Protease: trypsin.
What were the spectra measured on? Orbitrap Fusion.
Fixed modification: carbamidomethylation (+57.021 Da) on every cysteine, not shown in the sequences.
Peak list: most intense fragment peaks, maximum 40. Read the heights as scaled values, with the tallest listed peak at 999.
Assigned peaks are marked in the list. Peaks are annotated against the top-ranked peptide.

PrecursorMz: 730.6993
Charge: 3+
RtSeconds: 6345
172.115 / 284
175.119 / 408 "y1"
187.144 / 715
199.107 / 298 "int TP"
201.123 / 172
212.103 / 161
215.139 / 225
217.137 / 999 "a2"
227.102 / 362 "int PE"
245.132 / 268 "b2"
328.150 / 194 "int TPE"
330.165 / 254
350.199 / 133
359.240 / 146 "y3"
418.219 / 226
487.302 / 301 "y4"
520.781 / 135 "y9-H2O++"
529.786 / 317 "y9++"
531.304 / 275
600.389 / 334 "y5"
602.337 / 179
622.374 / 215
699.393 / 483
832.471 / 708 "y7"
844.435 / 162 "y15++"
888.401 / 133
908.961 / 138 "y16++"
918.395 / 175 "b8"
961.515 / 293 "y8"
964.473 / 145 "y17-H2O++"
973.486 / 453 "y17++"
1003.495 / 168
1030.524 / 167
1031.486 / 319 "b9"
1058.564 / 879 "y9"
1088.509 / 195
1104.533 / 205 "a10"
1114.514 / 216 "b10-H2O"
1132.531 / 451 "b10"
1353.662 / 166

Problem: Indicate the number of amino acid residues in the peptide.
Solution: Its length is 19 residues.

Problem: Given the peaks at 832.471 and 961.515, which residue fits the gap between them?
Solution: The interval measures 129.044 and matches glutamate (E), residue mass 129.043.

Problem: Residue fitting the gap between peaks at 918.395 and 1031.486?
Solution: They sit 113.091 apart, and that matches leucine or isoleucine (L/I) (residue mass 113.084).

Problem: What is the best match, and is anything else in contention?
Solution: MLEESRDGLTPETMIQAIR
Probability correct: 99%
Also possible: none
Further peaks fit a co-eluting peptide: TLDIGSDKVLPYMKPTDEPNPALGWR/4 at m/z 729.12, with b2 (215.14) | b3 (330.17) | y3 (418.22) | y4 (531.30) | y5 (602.34) | y6 (699.39)